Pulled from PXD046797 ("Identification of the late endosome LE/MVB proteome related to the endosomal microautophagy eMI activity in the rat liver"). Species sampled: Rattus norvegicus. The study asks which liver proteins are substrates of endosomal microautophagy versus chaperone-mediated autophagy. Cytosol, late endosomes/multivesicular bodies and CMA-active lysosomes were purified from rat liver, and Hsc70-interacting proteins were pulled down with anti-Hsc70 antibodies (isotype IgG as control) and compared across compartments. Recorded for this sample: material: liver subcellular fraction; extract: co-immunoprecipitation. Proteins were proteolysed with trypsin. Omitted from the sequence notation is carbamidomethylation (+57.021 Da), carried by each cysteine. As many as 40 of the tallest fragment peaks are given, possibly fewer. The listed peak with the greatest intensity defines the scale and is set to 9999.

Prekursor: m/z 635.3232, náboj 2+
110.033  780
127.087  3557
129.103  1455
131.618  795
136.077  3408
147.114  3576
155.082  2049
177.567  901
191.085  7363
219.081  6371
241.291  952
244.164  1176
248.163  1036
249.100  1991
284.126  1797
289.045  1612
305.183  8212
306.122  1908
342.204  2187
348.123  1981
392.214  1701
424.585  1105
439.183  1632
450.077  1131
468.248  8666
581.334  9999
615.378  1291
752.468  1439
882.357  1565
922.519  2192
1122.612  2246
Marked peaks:
y(1)-H2O 129.103
Y immonium 136.077
y(1) 147.114
b(2)-CH4SO 155.082
a(2) 191.085
b(2) 219.081
y(2) 248.163
b(3)-CH4SO 284.126
y(3) 305.183
int(DLI) 342.204
b(3) 348.123
y(4) 468.248
y(5) 581.334
y(8) 922.519
y(10) 1122.612
Peptide: M[+15.9949]AEDLILYGTK
Reliability: very high, 99%
PTMs: oxidation on M1; Calculated mass: 1268.6322 Da; Share of listed intensity explained: 73%; Bonds covered: 8 of 10; From protein: Argininosuccinate lyase (Asl, P20673); Observed mass: 1268.632 Da; Order not fixed by the main ion series: D4-I6